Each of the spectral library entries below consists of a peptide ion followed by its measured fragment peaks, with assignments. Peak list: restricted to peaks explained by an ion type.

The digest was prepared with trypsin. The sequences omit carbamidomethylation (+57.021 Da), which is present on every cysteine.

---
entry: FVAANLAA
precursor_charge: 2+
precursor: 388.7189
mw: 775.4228
masses: [86.097, 87.056, 90.055, 120.082, 143.081, 161.090, 186.088, 200.139, 219.148, 228.135, 247.143, 257.127, 299.173, 318.182, 370.211, 475.266, 486.242, 503.267, 616.352]
heights: [53, 10, 9, 52, 7, 11, 13, 9, 100, 14, 52, 48, 16, 45, 21, 8, 12, 13, 12]
annotation: ["imm. L/I", "imm. N", "y1", "imm. F", "y2-H2O", "y2", "int(AN)", "int(NL-CO)", "a2", "int(NL)", "b2", "int(AAN)", "int(ANL)", "b3", "y4-H2O", "a5", "b5-NH3", "b5", "b6"]
Confidence in the match: 99%

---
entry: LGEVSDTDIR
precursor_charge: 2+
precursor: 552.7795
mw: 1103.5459
masses: [86.097, 171.116, 175.119, 288.201, 300.157, 504.284, 706.346, 805.413]
heights: [31, 31, 25, 100, 19, 31, 50, 31]
annotation: ["imm. L/I", "b2", "y1", "y2", "b3", "y4", "y6", "y7"]
Confidence in the match: 99%